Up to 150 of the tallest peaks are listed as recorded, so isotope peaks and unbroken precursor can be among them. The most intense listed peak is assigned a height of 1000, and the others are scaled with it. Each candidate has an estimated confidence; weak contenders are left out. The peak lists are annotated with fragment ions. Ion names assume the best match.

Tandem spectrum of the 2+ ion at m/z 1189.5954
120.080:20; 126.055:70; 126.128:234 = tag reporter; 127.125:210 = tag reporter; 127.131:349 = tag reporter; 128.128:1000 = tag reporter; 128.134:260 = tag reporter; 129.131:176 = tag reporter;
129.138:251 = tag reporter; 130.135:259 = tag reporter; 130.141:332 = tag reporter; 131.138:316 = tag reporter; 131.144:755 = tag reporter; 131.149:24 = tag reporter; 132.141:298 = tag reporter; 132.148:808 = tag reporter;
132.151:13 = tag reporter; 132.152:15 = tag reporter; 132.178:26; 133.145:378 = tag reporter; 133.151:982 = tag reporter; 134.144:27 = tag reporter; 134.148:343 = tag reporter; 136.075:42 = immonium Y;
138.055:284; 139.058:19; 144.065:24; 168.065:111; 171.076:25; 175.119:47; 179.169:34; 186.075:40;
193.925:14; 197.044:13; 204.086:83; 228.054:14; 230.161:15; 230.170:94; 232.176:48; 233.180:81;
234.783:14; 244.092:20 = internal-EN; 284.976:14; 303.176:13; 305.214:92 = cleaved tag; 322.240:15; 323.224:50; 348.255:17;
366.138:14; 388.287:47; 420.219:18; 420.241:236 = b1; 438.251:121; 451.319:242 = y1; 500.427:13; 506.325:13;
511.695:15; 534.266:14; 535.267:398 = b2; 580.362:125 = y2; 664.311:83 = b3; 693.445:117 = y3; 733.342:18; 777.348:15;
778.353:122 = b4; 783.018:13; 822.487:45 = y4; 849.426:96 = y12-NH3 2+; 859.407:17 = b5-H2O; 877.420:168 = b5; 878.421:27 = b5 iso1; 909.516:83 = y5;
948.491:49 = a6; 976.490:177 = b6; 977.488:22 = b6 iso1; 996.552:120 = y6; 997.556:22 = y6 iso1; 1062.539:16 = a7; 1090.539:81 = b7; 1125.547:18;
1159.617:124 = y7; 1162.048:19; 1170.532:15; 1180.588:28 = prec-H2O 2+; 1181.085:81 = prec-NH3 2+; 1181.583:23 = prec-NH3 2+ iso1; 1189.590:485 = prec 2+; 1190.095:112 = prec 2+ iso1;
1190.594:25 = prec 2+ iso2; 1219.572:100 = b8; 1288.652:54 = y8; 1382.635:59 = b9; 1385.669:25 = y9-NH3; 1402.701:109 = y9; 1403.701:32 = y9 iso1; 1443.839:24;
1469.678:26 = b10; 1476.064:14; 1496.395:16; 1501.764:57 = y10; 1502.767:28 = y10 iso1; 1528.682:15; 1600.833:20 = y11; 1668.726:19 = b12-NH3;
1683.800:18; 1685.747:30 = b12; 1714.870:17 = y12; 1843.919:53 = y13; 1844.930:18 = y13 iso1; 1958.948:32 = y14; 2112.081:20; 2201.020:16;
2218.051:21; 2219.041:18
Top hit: [TMTpro]-DN[Deamidated]ENVVNEYSSELEK[TMTpro] (99%)
Molecular formula: C89[13C]14H162N20[15N]4O39 | Theoretical neutral mass: 2377.1782 Da | Error: -0.8 ppm | Bond coverage: 14 of 14 | Organism: Homo sapiens | Measured neutral mass: 2377.176 Da

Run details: The sample was obtained from Homo sapiens. For digestion, trypsin was used. The measurements used Orbitrap Exploris 480 as the mass spectrometer and HCD for fragmentation.